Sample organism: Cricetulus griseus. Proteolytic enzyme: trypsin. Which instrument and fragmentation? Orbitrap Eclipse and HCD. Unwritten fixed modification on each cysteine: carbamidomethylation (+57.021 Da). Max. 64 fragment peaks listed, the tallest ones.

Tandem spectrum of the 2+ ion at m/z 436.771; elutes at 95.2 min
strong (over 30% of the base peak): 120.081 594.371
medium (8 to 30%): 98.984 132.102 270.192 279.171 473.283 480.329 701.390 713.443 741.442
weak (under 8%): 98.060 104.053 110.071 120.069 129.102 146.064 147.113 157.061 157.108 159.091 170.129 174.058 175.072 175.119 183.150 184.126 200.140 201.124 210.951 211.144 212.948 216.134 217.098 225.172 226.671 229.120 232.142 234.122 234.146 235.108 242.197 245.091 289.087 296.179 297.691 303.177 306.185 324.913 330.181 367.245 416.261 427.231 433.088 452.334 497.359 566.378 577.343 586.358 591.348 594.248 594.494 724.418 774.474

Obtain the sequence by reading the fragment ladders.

Charge 2+ and m/z 436.771 put the neutral mass of the precursor at 871.527 Da.

The b ions, taken from the N-terminus, build up from a proton (1.007):
b2 270.192: +269.185 = a gap consistent with L/I + R
b3 367.245: +97.053 = P
b4 480.329: +113.084 = L/I
b5 594.371: +114.042 = N
b6 741.442: +147.071 = F
What is left from the last b ion to MH+ less water: 113.08 = L/I

These singly charged ions give only part of the sequence: [269.185]PLNFL. Each L may be isoleucine.

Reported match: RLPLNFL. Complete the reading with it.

The gap of 269.185 is RL, calculated 269.185.
Its calculated mass is 871.528 Da, and the precursor gives 871.527.

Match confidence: 0.95
Peak assignments:
132.10 → y1
279.17 → y2
270.19 → b2
367.25 → b3
480.33 → b4
594.37 → b5
297.69 → b5++
741.44 → b6
577.34 → b5-NH3
724.42 → b6-NH3
242.20 → a2
452.33 → a4
566.38 → a5
713.44 → a6
183.15 → internal-LP-CO
211.14 → internal-LP
120.08 → imm(F)